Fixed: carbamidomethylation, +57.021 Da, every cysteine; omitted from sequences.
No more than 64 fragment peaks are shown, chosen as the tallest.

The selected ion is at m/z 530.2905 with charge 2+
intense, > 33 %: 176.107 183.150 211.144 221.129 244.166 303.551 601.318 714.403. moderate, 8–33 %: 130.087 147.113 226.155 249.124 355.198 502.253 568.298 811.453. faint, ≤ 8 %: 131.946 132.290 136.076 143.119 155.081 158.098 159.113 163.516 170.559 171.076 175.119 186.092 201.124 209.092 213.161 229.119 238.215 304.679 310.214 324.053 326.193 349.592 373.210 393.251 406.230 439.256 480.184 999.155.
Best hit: FTPLVEEPK
How sure: 99%
Other contenders: none
Modified residues: none | Formula: C50H78N10O15 | Calculated monoisotopic mass: 1058.5648 Da | Share of listed intensity explained: 65% | Protein: Albumin (ALB, P35747) | Location: 400-408 | Neutral mass: 1058.566 Da | Specificity: one end was not made by the enzyme | Order not shown by the fragments: F1-T2
Fragment annotation:
| m/z | ion |
|---|---|
| 147.113 | y1 |
| 244.166 | y2 |
| 373.210 | y3 |
| 502.253 | y4 |
| 601.318 | y5 |
| 714.403 | y6 |
| 811.453 | y7 |
| 406.230 | y7^2 |
| 249.124 | b2 |
| 130.087 | y1-NH3 |
| 226.155 | y2-H2O |
| 355.198 | y3-H2O |
| 221.129 | a2 |
| 183.150 | internal PL-CO |
| 201.124 | internal VE-CO |
| 211.144 | internal PL |
| 213.161 | internal LV |
| 229.119 | internal VE |
| 310.214 | internal PLV |
| 439.256 | internal PLVE |
| 568.298 | internal PLVEE |

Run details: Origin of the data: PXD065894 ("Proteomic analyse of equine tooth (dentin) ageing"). Sample source (organism): Equus caballus. Sample conditions: material: dentin. Protease: trypsin. The instrument in this experiment was Q Exactive HF.